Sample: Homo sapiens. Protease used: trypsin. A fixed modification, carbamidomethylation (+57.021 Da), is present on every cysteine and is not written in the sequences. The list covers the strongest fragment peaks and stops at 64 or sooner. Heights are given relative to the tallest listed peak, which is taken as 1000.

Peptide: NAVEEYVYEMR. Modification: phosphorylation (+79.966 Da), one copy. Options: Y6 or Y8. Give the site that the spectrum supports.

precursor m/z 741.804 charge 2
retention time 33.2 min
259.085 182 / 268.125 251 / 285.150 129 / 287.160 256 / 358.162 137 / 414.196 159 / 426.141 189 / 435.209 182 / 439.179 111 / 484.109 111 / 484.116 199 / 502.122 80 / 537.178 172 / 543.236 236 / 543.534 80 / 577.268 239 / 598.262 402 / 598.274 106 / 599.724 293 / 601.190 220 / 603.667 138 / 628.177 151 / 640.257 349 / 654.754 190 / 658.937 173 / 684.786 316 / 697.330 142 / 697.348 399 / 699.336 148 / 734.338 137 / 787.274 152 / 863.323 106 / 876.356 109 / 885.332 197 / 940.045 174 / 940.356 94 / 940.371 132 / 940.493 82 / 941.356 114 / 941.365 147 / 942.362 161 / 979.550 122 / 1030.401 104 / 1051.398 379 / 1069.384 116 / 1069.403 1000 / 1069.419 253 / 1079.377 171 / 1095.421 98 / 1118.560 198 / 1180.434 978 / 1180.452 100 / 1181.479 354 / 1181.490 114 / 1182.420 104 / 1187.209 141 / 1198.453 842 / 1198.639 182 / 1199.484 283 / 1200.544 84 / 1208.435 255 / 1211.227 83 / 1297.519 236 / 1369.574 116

The answer is Y6, corresponding to NAVEEY(+79.97)VYEMR. Agreement with y4 at 598.262, y5 at 697.330 and b7 at 885.332 is found for Y6 but not for Y8.

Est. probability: 99%
Annotation:
598.262	y4
697.330	y5
940.356	y6
1069.403	y7
1198.453	y8
599.724	y8^2+
1297.519	y9
684.786	y10^2+
285.150	b3
414.196	b4
543.236	b5
885.332	b7
1051.398	y7-H2O
1180.434	y8-H2O
640.257	y9-H2O^2+
268.125	b3-NH3
1030.401	b8-H2O
358.162	int(VEE)
484.109	int(EEY(+79.97)-H2O)
502.122	int(EEY(+79.97))
601.190	int(VEEY(+79.97))